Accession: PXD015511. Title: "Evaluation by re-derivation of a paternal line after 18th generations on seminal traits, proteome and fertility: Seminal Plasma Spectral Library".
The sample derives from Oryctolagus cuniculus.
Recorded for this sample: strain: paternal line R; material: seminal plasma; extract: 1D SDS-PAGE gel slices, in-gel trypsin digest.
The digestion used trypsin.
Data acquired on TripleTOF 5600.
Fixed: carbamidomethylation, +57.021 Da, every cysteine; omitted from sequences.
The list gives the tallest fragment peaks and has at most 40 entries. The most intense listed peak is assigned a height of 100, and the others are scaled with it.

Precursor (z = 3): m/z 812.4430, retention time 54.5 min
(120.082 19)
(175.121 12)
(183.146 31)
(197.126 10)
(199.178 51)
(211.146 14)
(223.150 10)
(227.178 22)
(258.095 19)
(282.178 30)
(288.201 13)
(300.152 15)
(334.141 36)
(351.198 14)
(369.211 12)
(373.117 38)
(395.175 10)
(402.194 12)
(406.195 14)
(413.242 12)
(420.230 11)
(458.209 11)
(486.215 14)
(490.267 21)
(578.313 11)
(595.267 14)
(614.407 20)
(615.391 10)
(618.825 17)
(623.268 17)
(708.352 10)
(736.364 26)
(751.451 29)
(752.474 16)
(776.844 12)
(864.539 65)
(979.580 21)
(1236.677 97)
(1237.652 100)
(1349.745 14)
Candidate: LLGEFAPLASSLPCDIHLVNLR
Chance of being right: 90%
Chemical formula: C110H179N29O31S
Calculated mass: 2434.3043 Da
Error: +1.2 ppm
Explained intensity: 53%
Source protein: Alpha-mannosidase (MAN2A1, A0A5F9DEB6)
Observed mass: 2434.307 Da
Order not shown by the fragments: G3-E4, F5-S11, P13-C14, L18-N20
Peaks accounted for:
y1: 175.121
y2: 288.201
y5: 614.407
y6: 751.451
y7: 864.539
y8: 979.580
y10: 1236.677
y10++: 618.825
y11: 1349.745
b2: 227.178
b4: 413.242
a2: 199.178
internal GEF: 334.141
internal PCD: 373.117
internal SLPC: 458.209
internal PCDIH: 623.268
imm F: 120.082